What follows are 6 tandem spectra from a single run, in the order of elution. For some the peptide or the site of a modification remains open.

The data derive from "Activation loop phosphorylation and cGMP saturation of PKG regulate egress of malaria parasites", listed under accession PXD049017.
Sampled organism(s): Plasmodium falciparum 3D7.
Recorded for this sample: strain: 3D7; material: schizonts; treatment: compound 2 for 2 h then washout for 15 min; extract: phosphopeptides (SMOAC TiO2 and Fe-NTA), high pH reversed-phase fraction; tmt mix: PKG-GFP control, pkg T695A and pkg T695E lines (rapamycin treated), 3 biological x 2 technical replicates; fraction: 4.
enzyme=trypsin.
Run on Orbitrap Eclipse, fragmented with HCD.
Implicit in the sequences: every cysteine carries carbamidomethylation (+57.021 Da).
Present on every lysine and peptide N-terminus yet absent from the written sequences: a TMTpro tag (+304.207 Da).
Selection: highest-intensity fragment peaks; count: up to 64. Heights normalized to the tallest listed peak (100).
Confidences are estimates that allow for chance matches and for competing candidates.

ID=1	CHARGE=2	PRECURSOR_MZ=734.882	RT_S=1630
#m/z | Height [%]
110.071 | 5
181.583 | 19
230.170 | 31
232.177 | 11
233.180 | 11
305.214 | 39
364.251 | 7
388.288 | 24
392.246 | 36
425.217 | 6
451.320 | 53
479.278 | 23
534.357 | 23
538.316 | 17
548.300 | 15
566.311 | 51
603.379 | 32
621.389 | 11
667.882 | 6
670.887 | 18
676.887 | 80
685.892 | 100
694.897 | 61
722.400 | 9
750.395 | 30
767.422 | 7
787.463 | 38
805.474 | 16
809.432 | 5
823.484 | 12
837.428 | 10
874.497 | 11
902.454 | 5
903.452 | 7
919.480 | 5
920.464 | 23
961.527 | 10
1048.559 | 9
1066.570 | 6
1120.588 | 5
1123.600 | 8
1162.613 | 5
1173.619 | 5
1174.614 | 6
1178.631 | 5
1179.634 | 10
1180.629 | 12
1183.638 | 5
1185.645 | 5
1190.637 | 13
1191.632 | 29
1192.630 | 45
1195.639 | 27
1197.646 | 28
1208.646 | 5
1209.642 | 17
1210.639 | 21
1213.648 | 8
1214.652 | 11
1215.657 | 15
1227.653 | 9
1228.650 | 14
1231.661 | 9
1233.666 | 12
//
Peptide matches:
* SSSPSST[+79.9663]K - secure
Matched peaks: 305.214 intact tag, 364.251 a1, 392.246 b1, 451.320 y1, 479.278 b2, 534.357 y2-H3PO4, 538.316 a3, 548.300 b3-H2O, 566.311 b3, 621.389 y3-H3PO4, 685.892 parent-H3PO4^2, 722.400 a5, 750.395 b5, 805.474 y5-H3PO4, 809.432 a6, 837.428 b6, 903.452 y5, 920.464 b7-H3PO4

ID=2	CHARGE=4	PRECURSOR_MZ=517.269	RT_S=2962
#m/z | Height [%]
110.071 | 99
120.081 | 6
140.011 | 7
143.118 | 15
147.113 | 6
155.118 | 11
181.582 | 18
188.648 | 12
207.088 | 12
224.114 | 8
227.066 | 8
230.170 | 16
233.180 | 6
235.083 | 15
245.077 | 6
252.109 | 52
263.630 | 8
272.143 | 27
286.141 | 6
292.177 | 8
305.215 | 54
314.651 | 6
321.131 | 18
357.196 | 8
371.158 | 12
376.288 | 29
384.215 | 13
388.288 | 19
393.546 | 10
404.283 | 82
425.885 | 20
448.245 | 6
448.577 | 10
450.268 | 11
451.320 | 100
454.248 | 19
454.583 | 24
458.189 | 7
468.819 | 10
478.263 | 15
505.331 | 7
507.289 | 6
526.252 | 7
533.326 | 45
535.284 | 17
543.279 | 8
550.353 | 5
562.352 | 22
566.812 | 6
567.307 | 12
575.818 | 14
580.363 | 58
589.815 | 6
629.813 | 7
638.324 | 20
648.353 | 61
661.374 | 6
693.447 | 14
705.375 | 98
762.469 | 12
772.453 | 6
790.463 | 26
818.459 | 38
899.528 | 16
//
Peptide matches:
* VEDGIHNHS[+79.9663]LEK - secure
Matched peaks: 110.071 imm(H), 224.114 internal-HN-CO, 227.066 internal-ED-H2O, 245.077 internal-ED, 252.109 internal-HN, 286.141 internal-DGI, 305.215 intact tag, 376.288 a1, 404.283 b1, 450.268 y5-H3PO4^2, 451.320 y1, 478.263 b6^2, 505.331 a2, 507.289 y6-H3PO4^2, 533.326 b2, 535.284 b7^2, 562.352 y2-H2O, 575.818 y7-H3PO4^2, 580.363 y2, 638.324 b9-H3PO4^2, 648.353 b3, 693.447 y3, 705.375 b4, 762.469 y4-H3PO4, 790.463 a5, 818.459 b5, 899.528 y5-H3PO4

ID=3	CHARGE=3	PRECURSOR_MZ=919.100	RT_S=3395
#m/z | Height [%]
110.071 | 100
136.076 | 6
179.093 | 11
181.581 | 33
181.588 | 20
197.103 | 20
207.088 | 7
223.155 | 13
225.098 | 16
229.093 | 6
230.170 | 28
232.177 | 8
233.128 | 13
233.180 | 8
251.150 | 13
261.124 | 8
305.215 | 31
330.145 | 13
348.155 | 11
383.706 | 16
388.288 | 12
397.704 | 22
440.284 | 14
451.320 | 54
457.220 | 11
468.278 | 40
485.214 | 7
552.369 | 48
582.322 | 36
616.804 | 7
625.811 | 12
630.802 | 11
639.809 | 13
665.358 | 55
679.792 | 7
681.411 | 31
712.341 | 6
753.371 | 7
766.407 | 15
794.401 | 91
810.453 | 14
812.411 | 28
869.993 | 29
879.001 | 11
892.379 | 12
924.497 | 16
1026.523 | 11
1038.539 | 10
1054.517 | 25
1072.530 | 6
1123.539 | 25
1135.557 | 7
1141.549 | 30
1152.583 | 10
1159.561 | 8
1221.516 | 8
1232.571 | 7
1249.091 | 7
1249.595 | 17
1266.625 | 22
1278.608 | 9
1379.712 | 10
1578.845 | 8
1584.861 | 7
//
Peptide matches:
* YNT[+79.9663]EPYSHLNNNNEETK - secure
Matched peaks: 110.071 imm(H), 136.076 imm(Y), 197.103 internal-SH-CO, 207.088 internal-SH-H2O, 223.155 internal-HL-CO, 225.098 internal-SH, 229.093 internal-NN, 233.128 internal-PY-CO, 251.150 internal-HL, 261.124 internal-PY, 305.215 intact tag, 330.145 internal-PYS-H2O, 348.155 internal-PYS, 440.284 a1, 451.320 y1, 468.278 b1, 485.214 internal-PYSH, 552.369 y2, 582.322 b2, 639.809 b8-H3PO4^2, 665.358 b3-H3PO4, 679.792 b8-H2O^2, 681.411 y3, 712.341 internal-PYSHLN, 753.371 b10-H3PO4^2, 794.401 b4-H3PO4, 810.453 y4, 892.379 b4, 924.497 y5, 1038.539 y6, 1054.517 b6-H3PO4, 1135.557 y7-NH3, 1141.549 b7-H3PO4, 1152.583 y7, 1221.516 b7-H2O, 1249.595 y8-NH3, 1266.625 y8, 1278.608 b8-H3PO4, 1379.712 y9

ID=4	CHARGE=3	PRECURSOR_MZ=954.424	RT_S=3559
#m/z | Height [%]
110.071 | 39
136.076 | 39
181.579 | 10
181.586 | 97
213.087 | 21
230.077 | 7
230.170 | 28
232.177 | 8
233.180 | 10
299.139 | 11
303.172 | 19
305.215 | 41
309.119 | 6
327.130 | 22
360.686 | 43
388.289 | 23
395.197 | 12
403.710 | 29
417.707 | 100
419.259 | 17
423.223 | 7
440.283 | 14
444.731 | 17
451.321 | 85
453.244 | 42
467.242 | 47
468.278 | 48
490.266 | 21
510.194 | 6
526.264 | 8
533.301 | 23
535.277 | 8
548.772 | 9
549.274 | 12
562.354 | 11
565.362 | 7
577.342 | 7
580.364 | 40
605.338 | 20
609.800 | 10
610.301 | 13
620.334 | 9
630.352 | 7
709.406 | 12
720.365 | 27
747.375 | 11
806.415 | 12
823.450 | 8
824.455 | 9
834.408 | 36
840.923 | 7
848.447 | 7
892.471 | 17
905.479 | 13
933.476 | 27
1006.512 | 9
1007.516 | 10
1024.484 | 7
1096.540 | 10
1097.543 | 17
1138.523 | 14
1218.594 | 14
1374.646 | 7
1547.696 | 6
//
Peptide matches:
* YHDNVYYNGDPDNS[+79.9663]NEEK - secure
Matched peaks: 110.071 imm(H), 136.076 imm(Y), 213.087 internal-DP, 230.077 internal-DN, 303.172 b2^2, 305.215 intact tag, 327.130 internal-PDN, 360.686 b3^2, 417.707 b4^2, 440.283 a1, 451.321 y1, 467.242 b5^2, 468.278 b1, 548.772 b6^2, 562.354 y2-H2O, 577.342 a2, 580.364 y2, 605.338 b2, 609.800 y8-H3PO4^2, 610.301 y8-H3PO4^2 M+1, 709.406 y3, 720.365 b3, 806.415 y4-NH3, 823.450 y4, 834.408 b4, 892.471 y5-H3PO4, 905.479 a5, 933.476 b5, 1006.512 y6-H3PO4, 1007.516 y6-H3PO4 M+1, 1096.540 b6, 1218.594 y8-H3PO4

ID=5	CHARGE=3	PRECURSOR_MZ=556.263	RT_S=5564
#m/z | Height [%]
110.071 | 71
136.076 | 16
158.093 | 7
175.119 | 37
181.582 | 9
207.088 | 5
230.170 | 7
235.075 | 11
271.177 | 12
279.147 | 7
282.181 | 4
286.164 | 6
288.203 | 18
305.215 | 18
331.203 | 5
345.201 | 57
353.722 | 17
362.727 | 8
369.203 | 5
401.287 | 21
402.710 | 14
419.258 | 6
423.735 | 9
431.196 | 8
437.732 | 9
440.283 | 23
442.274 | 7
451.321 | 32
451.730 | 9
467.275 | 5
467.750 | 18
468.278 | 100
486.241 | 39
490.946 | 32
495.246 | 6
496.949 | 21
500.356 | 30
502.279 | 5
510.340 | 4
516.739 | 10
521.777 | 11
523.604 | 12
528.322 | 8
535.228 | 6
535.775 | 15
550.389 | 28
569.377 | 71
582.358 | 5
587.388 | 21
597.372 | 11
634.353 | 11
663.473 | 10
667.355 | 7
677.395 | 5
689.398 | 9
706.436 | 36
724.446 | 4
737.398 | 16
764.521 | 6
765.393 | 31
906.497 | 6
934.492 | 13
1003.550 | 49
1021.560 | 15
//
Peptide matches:
* YPS[+79.9663]MHS[+79.9663]VILR - secure
Matched peaks: 110.071 imm(H), 136.076 imm(Y), 158.093 y1-NH3, 175.119 y1, 271.177 y2-NH3, 288.203 y2, 305.215 intact tag, 353.722 y6-H3PO4^2, 401.287 y3, 402.710 y6^2, 440.283 a1, 451.730 b5-H3PO4^2, 468.278 b1, 500.356 y4, 523.604 parent-H3PO4^3, 535.228 b6-H3PO4^2, 569.377 y5-H3PO4, 634.353 b3-H3PO4, 667.355 y5, 706.436 y6-H3PO4, 765.393 b4-H3PO4

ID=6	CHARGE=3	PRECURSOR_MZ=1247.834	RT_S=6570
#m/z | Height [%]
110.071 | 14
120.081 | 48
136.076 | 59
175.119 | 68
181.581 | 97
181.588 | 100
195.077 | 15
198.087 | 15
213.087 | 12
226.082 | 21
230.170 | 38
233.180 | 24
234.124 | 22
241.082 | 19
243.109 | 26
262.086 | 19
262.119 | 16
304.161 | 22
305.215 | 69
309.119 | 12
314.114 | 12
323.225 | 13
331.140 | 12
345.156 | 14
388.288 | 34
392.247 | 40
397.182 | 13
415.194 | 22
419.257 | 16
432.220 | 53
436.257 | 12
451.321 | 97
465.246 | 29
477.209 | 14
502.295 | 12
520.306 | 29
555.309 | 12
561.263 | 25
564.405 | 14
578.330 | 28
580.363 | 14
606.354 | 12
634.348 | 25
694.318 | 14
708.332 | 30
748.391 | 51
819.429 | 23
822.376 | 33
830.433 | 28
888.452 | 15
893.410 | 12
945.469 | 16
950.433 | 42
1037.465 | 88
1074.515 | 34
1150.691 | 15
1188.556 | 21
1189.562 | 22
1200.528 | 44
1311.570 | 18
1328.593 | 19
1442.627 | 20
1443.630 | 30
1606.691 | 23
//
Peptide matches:
* SQNNAS[+79.9663]GENFS[+79.9663]QM[+15.9949]NFYNQYSGANFEQER - favoured
* SQNNAS[+79.9663]GENFSQM[+15.9949]NFY[+79.9663]NQYSGANFEQER - outside chance
Localization is not certain.
Matched peaks under the best match: 120.081 imm(F), 136.076 imm(Y), 175.119 y1, 234.124 internal-NF-CO, 243.109 internal-QN, 262.086 internal-M[+15.9949]N, 262.119 internal-NF, 304.161 y2, 305.215 intact tag, 392.247 b1, 415.194 y3-NH3, 432.220 y3, 502.295 b2-H2O, 520.306 b2, 561.263 y4, 606.354 a3, 634.348 b3, 708.332 y5, 748.391 b4, 819.429 b5, 822.376 y6, 888.452 b6-H3PO4, 893.410 y7, 945.469 b7-H3PO4, 950.433 y8, 1037.465 y9, 1074.515 b8-H3PO4, 1188.556 b9-H3PO4, 1189.562 b9-H3PO4 M+1, 1200.528 y10, 1311.570 y11-NH3, 1328.593 y11, 1442.627 y12, 1443.630 y12 M+1